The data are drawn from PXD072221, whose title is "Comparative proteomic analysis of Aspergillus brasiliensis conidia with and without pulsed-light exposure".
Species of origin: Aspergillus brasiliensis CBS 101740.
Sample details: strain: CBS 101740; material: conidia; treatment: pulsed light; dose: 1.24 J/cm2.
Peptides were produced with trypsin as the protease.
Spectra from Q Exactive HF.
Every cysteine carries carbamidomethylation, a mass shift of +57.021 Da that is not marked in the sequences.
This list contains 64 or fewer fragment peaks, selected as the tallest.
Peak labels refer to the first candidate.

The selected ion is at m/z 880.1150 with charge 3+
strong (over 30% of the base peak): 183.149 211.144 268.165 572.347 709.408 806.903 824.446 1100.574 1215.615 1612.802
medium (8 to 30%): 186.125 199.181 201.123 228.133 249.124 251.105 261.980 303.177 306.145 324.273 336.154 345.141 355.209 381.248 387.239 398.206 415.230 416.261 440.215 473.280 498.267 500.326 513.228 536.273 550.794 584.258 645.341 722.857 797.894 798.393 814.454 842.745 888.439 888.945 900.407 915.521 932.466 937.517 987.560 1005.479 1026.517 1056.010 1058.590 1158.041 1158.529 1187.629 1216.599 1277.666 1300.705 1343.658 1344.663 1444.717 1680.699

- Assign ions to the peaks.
  806.903 → y14++
709.408 → y6
1612.802 → y14
183.149 → a2
211.144 → b2
824.446 → y7
1215.615 → y10
1100.574 → y9
572.347 → y5
268.165 → int. PLG
937.517 → y8
381.248 → b4
1444.717 → y12
1056.010 → y18++
798.393 → y14-NH3++
888.945 → y15++ M+1
550.794 → y9++
1344.663 → y11 M+1
888.439 → y15++
722.857 → y12++
1005.479 → y17++
513.228 → int. PATQD
1158.041 → y20++
1343.658 → y11
415.230 → int. PLGF
797.894 → y14-H2O++
355.209 → y6++
1277.666 → b12-H2O
1026.517 → b9
416.261 → y3
249.124 → int. FT
303.177 → y2
336.154 → int. TFS
306.145 → int. GFT
345.141 → int. TQD

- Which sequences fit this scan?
  #1 LPLGFTFSYPATQDYIDHGVLQR [confident]

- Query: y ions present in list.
  y2, y3, y5, y6, y7, y8, y9, y10, y11, y12, y14, y15, y17, y18 and y20.

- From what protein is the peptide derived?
  Phosphotransferase (ASPBRDRAFT_37727, A0A1L9UUM8), residues 151 to 173.

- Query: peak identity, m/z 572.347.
  m/z 572.347 is labelled y5, which refers to the last 5 residues (GVLQR), charge 1+.